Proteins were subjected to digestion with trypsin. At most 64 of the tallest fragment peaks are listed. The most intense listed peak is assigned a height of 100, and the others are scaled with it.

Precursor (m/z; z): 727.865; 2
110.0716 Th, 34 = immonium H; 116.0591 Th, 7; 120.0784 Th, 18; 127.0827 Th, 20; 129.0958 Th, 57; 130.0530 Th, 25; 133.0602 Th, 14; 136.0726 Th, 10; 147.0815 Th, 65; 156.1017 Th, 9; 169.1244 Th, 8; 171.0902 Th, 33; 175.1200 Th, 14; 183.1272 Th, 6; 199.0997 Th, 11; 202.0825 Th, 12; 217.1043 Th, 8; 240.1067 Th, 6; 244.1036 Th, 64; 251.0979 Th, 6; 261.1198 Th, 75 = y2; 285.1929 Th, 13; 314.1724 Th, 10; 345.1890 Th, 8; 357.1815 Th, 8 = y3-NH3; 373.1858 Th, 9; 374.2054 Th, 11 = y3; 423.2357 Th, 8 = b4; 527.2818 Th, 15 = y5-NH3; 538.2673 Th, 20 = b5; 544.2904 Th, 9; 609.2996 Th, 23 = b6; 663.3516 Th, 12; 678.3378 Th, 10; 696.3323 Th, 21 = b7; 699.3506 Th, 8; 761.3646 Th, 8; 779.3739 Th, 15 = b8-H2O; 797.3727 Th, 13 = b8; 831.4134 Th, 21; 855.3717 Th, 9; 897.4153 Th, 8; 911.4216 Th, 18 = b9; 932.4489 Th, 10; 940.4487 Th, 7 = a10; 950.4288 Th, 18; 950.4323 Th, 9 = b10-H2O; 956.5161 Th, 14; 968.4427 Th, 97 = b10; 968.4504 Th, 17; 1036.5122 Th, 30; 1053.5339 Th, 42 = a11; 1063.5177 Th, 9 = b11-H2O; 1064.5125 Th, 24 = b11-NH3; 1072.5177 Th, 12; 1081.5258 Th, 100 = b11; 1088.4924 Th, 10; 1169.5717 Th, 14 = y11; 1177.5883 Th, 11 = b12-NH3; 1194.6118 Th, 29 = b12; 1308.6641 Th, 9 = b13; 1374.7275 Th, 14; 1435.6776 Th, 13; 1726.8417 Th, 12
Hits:
- IATHDASTNGLINQ (secure)
Explained intensity: 48% | Bonds covered: 11 of 13 | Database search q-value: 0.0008